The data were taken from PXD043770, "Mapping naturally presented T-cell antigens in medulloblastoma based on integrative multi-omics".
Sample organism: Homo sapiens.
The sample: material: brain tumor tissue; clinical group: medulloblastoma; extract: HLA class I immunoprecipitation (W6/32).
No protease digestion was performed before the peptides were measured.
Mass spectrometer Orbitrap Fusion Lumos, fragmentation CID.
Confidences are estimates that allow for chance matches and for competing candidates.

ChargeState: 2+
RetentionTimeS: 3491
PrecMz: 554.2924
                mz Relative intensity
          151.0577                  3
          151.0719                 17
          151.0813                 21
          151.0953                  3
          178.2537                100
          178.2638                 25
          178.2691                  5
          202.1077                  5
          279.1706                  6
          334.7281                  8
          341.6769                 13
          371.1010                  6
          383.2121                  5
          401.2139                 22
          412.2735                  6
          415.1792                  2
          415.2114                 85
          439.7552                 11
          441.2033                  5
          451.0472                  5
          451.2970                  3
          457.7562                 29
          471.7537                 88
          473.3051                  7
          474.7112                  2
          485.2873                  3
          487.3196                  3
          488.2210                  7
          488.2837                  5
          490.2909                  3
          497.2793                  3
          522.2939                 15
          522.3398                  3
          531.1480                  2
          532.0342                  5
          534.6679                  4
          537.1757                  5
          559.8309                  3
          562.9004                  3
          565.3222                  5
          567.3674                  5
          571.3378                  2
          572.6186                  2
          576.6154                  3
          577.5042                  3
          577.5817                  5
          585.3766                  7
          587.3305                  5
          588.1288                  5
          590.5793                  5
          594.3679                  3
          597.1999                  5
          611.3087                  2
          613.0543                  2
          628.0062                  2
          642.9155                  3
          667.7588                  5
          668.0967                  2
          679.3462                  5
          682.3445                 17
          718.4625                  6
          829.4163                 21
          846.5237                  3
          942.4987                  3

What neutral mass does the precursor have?
Using (m/z − 1.00728) × 2, the mass is 1106.570 Da.

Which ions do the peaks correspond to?
y2+ +LF	279.1706
y4+ +AF	497.2793
b3+ +M[+15.9949]RH	441.2033
b5+ +LG	611.3087
b6+ +A	682.3445
b6++	341.6769
b7+ +F	829.4163
b7++	415.2114
b8+ +L	942.4987
b8++	471.7537
b4-CH4SO+	490.2909
precursor-CH4SO++	522.2939

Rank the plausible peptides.
M[+15.9949]RHLGAFLF - very high